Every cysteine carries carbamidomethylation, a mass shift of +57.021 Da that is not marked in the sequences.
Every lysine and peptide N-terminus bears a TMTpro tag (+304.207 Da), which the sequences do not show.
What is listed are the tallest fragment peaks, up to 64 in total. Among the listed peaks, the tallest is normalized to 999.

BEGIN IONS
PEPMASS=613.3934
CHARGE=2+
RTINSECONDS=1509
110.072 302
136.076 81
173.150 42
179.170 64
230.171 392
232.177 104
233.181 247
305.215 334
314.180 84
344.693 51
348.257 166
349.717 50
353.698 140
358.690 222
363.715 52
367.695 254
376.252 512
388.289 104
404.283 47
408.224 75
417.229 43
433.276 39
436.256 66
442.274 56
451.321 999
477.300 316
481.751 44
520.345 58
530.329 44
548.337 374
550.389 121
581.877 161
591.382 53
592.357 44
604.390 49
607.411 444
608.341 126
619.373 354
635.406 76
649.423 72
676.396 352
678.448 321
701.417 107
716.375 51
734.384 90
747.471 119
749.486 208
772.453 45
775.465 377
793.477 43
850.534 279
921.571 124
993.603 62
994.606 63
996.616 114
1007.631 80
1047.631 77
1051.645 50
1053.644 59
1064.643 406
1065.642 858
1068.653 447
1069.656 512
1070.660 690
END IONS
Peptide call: ATAAGVK
Confidence in the match: very high, 99%
Modifications: only the fixed ones
Chemical formula: C42[13C]14H98N10[15N]4O15
Explained intensity: 44%
Bonds covered: 6 of 6
Protein match: Proteasome subunit alpha type-6 (PSMA6, P60900)
Protein positions: 165-171
Protein's organism: Homo sapiens
Precursor neutral mass: 1224.772 Da
Residues the ladder does not order: none
Fragment assignments: 305.215 (tag ion), 348.257 (a1), 376.252 (b1), 451.321 (y1), 477.300 (b2), 520.345 (a3), 530.329 (b3-18), 548.337 (b3), 550.389 (y2), 591.382 (a4), 604.390 (prec-18^2+), 607.411 (y3), 619.373 (b4), 676.396 (b5), 678.448 (y4), 747.471 (a6), 749.486 (y5), 775.465 (b6), 850.534 (y6)

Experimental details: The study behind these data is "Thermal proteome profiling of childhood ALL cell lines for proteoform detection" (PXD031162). The sample was sourced from Homo sapiens. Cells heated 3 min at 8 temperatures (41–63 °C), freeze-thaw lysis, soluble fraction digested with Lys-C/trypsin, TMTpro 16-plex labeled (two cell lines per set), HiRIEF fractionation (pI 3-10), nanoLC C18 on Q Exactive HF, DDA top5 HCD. The sample: material: cells; health: childhood B cell precursor acute lymphoblastic leukemia; extract: soluble protein after heat treatment; fraction: 57. The proteins were cleaved with trypsin. Acquisition details: instrument Q Exactive HF, fragmentation HCD.